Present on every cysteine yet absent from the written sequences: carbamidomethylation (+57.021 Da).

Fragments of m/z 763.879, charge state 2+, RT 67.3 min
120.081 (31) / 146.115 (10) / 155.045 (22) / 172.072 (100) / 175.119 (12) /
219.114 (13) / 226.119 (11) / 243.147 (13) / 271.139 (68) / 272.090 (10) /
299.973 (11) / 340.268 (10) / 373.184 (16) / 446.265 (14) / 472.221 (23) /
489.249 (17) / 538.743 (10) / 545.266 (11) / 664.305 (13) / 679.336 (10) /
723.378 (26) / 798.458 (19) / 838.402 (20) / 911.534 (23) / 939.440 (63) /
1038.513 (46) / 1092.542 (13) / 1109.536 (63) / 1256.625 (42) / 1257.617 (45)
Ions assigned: {"446.265": "y4+", "723.378": "y6+", "838.402": "y7+", "939.440": "y8+", "1038.513": "y9+", "1109.536": "y10+", "1256.625": "y11+", "172.072": "b2+", "271.139": "b3+", "489.249": "b5+", "1092.542": "y10-NH3+", "155.045": "b2-NH3+", "472.221": "b5-NH3+", "243.147": "a3+", "219.114": "int. FA", "120.081": "F immonium"}
Proposed peptide: GNVFAVTDSW[Trp->Kynurenin]ALDK (confidence 85%); or something else (confidence 15%)
Formula: C68H103N17O23 | Explained intensity: 73% | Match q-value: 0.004 | Protein match: Probable beta-glucosidase A (bglA, Q2UUD6) | Observed mass: 1525.743 Da | Residues the ladder does not order: G1-N2, S9-W10, A11-K14

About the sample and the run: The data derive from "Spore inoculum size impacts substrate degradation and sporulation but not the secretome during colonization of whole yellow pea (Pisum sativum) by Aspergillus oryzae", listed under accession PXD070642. Species in the dataset: Lathyrus oleraceus and Aspergillus oryzae RIB40. Sample details: material: aqueous extract of colonized pea; time: 7 days; medium: whole yellow pea (solid-state fermentation). Digestion: trypsin. The instrument used was Orbitrap Exploris 480.